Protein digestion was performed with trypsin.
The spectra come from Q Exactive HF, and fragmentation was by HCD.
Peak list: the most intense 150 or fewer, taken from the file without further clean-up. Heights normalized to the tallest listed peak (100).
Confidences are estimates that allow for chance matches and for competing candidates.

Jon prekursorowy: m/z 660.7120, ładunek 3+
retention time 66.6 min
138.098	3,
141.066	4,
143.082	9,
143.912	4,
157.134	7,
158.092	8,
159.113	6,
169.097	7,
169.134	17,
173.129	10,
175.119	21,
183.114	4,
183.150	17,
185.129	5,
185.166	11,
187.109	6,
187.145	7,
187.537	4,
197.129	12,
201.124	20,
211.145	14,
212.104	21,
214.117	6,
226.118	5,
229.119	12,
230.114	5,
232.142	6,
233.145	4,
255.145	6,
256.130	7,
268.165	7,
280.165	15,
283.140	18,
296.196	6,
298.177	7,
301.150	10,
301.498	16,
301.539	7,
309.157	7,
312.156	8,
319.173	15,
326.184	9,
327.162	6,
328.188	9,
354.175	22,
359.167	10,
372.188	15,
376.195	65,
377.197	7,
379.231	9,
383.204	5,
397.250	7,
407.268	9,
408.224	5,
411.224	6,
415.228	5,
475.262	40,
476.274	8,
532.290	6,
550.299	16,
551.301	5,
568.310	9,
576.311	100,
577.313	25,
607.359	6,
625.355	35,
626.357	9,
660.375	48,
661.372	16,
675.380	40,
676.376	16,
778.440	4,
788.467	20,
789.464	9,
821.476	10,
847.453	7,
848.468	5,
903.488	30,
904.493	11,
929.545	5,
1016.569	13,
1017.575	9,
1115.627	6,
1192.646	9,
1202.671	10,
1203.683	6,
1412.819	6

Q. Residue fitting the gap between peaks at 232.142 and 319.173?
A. Subtraction gives 87.031, which matches the residue mass of serine (S) (87.032).

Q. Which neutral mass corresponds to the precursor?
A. Neutral mass: 1979.114 Da; formula: (m/z − 1.00728) × 3.

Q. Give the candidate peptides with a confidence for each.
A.
- AAGTAPVPLSVLDLVTVGSGR (confidence 99%)

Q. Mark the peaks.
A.
m/z 175.119: y1
m/z 232.142: y2
m/z 319.173: y3
m/z 376.195: y4
m/z 475.262: y5
m/z 576.311: y6
m/z 675.380: y7
m/z 788.467: y8
m/z 903.488: y9
m/z 1016.569: y10
m/z 1202.671: y12
m/z 1412.819: y14
m/z 143.082: b2
m/z 301.150: b4
m/z 372.188: b5
m/z 568.310: b7
m/z 778.440: b9
m/z 1192.646: b13
m/z 158.092: y1-NH3
m/z 359.167: y4-NH3
m/z 283.140: b4-H2O
m/z 354.175: b5-H2O
m/z 550.299: b7-H2O
m/z 159.113: int SV-CO
m/z 169.097: int AP
m/z 169.134: int PV-CO
m/z 173.129: int LS-CO
m/z 183.114: int LS-H2O
m/z 183.150: int PL-CO
m/z 187.109: int SV
m/z 197.129: int PV
m/z 201.124: int LS
m/z 211.145: int PL
m/z 212.104: int AGT-H2O
m/z 229.119: int LD
m/z 230.114: int AGT
m/z 268.165: int APV
m/z 280.165: int PLS-H2O
m/z 298.177: int PLS
m/z 328.188: int VLD
m/z 407.268: int PVPL
m/z 625.355: int PLSVLD
m/z 377.197: y4 M+1
m/z 551.301: b7-H2O M+1
m/z 577.313: y6 M+1
m/z 626.357: int PLSVLD M+1
m/z 789.464: y8 M+1
m/z 904.493: y9 M+1
m/z 1017.575: y10 M+1
m/z 1203.683: y12 M+1